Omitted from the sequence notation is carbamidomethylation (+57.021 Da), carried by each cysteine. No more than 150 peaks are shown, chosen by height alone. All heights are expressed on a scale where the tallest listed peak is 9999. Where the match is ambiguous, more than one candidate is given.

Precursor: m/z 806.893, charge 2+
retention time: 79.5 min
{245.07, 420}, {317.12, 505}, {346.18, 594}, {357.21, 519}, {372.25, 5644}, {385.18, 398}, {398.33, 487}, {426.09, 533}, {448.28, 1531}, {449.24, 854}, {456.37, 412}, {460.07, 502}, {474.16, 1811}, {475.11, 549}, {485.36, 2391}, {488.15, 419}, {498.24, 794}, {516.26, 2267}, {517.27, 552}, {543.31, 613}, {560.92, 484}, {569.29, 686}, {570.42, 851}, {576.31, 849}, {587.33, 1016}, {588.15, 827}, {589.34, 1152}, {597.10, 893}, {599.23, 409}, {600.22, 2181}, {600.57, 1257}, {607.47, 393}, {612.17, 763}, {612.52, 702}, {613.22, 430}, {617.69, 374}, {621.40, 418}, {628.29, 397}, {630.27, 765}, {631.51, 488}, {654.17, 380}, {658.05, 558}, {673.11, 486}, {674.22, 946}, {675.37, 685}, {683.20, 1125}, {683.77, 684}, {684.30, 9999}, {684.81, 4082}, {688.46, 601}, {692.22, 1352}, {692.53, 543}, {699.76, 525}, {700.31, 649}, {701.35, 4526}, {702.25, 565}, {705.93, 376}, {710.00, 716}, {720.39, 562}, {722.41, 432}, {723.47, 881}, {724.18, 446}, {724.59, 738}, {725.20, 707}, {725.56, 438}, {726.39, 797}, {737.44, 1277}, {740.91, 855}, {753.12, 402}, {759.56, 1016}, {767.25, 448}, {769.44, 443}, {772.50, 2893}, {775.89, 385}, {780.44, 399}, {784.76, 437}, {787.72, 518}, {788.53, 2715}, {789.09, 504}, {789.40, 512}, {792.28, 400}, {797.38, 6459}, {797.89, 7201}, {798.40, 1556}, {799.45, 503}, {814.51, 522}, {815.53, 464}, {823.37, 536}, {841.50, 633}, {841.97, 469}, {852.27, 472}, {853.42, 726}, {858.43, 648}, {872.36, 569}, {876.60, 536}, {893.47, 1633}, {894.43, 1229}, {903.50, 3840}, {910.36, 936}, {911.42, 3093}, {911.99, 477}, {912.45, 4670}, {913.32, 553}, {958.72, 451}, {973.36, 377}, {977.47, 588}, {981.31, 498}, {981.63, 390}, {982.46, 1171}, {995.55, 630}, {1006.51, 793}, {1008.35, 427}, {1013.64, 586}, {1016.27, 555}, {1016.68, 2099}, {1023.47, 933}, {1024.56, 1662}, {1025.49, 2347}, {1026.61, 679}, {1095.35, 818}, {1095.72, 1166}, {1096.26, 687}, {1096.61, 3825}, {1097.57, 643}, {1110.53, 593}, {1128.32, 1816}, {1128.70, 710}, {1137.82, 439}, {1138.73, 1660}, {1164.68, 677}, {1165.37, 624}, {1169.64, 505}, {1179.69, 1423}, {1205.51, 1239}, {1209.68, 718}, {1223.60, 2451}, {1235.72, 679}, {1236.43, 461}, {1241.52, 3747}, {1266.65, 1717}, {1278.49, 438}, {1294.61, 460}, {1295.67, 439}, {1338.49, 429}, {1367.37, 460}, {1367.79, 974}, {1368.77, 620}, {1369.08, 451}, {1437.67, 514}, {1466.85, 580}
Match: TSASSYLMATDLPQK, 99%
Monoisotopic mass: 1611.7814 Da; Explained intensity: 38%; Source protein: Uncharacterized protein (AB1Y20_004799, A0AB34IZ53); Residues: 118-132; Organism: Prymnesium parvum; Measured neutral mass: 1611.771 Da; Order not fixed by the main ion series: T1-S4, P13-Q14
Peaks accounted for: y6-NH3 = 684.30; prec-H2O^2 = 797.89; y3 = 372.25; b9 = 912.45; y6 = 701.35; y8 = 903.50; b12 = 1241.52; y7 = 772.50; b12-H2O = 1223.60; y4 = 485.36; y5 = 600.22; y9 = 1016.68; b11 = 1128.32; y11 = 1266.65; y10 = 1179.69; b7-H2O = 692.22; b6 = 597.10; a6 = 569.29; b8 = 841.50; b10-H2O = 995.55; b11-H2O = 1110.53; b10 = 1013.64; b14 = 1466.85; y6+i = 702.25; b9+i = 913.32; b8-H2O = 823.37

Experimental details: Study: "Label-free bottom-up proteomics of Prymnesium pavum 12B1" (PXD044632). Derived from Prymnesium parvum. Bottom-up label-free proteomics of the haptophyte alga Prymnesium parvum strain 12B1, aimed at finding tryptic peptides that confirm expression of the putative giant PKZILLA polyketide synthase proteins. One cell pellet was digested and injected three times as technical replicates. The sample: strain: 12B1; material: lyophilized cell pellet; extract: tryptic peptides (urea/SDS lysate). Digest: trypsin. Instrument: Orbitrap Fusion, CID. Expect fragment mass errors of up to 0.5 m/z.